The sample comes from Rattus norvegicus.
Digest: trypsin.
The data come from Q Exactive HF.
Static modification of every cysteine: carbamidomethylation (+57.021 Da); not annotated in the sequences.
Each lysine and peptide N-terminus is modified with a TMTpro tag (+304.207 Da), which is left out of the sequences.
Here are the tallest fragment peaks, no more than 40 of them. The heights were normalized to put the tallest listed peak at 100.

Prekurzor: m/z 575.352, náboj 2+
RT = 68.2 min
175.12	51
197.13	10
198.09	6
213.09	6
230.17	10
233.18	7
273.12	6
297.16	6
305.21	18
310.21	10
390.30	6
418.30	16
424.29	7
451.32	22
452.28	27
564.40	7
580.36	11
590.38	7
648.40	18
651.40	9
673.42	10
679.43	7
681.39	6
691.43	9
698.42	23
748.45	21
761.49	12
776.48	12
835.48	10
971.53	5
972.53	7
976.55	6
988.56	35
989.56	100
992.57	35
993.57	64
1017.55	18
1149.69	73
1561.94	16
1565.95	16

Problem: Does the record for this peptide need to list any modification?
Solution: Modifications to report: none.

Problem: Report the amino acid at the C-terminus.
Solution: Arginine, R.

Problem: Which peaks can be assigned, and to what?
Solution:
* 175.12 = y1
* 698.42 = y6
* 452.28 = b1
* 648.40 = b3
* 761.49 = b4
* 273.12 = y2-NH3
* 681.39 = y6-NH3
* 424.29 = a1
* 1149.69 = parent
* 310.21 = internal-PVI
* 305.21 = whole tag

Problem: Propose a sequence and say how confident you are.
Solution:
#1 FPVIVDR (99%)

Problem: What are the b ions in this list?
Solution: b1, b3 and b4.

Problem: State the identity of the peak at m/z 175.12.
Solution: m/z 175.12 is labelled y1, which refers to the last residue (R), charge 1+.

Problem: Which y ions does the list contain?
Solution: y1 and y6.